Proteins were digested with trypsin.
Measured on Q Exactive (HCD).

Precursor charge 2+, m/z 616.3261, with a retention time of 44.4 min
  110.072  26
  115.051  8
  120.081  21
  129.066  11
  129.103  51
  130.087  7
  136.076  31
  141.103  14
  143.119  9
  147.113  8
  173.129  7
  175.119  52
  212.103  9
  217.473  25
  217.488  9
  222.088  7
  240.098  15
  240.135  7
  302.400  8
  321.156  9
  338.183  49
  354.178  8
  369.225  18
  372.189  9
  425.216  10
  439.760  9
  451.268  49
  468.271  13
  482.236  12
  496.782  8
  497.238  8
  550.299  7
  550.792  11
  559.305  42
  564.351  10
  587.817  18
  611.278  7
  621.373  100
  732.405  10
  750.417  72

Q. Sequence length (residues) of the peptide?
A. The peptide is 9 residues long.

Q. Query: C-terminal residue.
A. That is arginine (R).

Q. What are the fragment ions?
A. 175.119 y1 +R, 338.183 y2 +Y, 451.268 y3 +L, 564.351 y4 +L, 621.373 y5 +G, 750.417 y6 +E, 496.782 y7 2+ +K[+114.0429], 240.098 b2 +[-17.0265]-QQ, 482.236 b3 +K[+114.0429], 611.278 b4 +E, 321.156 y2-NH3, 732.405 y6-H2O, 222.088 b2-H2O, 212.103 a2, 354.178 internal K[+114.0429]E-H2O, 372.189 internal K[+114.0429]E, 136.076 Imm-Y

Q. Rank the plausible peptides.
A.
1. [-17.0265]-QQK[+114.0429]EGLLYR (confidence 99%)

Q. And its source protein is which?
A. DnaJ homolog subfamily B member 12 (DNAJB12, Q9NXW2), residues 334 to 342.

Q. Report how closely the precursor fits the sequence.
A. By calculation the m/z is 616.3251, which means an error of +1.6 ppm.

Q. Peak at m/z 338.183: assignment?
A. The signal at m/z 338.183 corresponds to y2, namely the last 2 residues (YR), charge 1+.